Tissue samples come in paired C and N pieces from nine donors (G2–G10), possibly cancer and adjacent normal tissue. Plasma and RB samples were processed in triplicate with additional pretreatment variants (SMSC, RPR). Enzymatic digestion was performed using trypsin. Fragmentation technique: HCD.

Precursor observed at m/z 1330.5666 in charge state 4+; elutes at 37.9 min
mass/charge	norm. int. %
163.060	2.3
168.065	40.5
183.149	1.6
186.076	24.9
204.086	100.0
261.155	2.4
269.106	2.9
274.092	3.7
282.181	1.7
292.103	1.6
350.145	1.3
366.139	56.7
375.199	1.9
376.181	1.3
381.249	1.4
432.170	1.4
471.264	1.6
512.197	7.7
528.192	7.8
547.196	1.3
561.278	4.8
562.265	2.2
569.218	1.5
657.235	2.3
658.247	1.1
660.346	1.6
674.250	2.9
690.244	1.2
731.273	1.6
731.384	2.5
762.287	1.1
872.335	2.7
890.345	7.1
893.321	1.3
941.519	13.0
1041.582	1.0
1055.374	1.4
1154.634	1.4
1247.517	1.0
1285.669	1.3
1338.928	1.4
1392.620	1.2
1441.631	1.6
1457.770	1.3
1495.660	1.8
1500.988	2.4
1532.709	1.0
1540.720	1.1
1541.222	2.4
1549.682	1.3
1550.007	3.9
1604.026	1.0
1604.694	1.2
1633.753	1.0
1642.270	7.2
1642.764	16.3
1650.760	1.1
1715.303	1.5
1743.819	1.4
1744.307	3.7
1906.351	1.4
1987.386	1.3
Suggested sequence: MHYDQSQPPYYNVTAMNVPIAVWNGGK, glycosylated (about 2239 Da of glycan, composition uncertain)
Posterior probability: 90%
Fragment matches: HexNAc-2H2O 168.065; HexNAc-H2O 186.076; HexNAc 204.086; y3 261.155; b2 269.106; PIA internal 282.181; HexHexNAc 366.139; y4 375.199; VPIA internal 381.249; b3 432.170; y9^2+ 471.264; HexHexNAcFuc 512.197; Hex2HexNAc 528.192; b4 547.196; y5 561.278; y6 660.346; y7 731.384; b6 762.287; b7-H2O 872.335; b7 890.345; y9 941.519; y11 1154.634; b10 1247.517; y12 1285.669; Y0^2+ 1540.720; Y0^2+ M+1 1541.222; Y1^2+ 1642.270; Y1^2+ M+1 1642.764; Y1+Fuc^2+ 1715.303